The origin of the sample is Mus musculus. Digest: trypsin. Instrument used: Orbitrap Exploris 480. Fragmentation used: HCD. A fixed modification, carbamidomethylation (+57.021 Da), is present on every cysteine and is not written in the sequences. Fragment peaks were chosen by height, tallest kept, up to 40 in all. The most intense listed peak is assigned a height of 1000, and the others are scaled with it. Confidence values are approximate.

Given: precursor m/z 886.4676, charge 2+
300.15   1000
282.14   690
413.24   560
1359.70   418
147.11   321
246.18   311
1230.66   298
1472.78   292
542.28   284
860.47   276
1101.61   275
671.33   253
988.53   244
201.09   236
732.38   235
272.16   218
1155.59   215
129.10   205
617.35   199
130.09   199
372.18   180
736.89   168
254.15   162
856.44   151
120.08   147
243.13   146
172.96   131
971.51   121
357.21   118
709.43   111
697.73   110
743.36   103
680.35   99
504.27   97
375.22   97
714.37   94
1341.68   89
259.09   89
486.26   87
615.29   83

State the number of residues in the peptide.
It contains 15 residues.

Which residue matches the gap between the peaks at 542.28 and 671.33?
The spacing comes out at 129.05. That corresponds to glutamate (E), residue mass 129.04.

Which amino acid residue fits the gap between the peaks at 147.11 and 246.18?
The gap is 99.07, which matches valine (V), residue mass 99.07.

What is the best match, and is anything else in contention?
#1 [+42.0106]-ASVLEELQKDLEEVK (0.99)

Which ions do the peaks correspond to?
y1-H2O (129.10) | y1-NH3 (130.09) | y1 (147.11) | b2 (201.09) | internal LE (243.13) | y2 (246.18) | internal EE (259.09) | a3 (272.16) | b3-H2O (282.14) | b3 (300.15) | y3-H2O (357.21) | internal LEE (372.18) | y3 (375.22) | b4 (413.24) | y4-H2O (486.26) | y4 (504.27) | b5 (542.28) | y5 (617.35) | b6 (671.33) | y11(2+) (680.35) | y6-H2O (714.37) | y6 (732.38) | y12(2+) (736.89) | y7 (860.47) | y8-NH3 (971.51) | y8 (988.53) | y9 (1101.61) | b10 (1155.59) | y10 (1230.66) | y11-H2O (1341.68) | y11 (1359.70) | y12 (1472.78)

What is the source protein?
Calcyclin-binding protein (Cacybp, Q9CXW3), residues 2 to 16.

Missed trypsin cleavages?
1 (after K9).

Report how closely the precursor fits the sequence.
That is an error of -2.5 ppm, since the calculated m/z is 886.4698.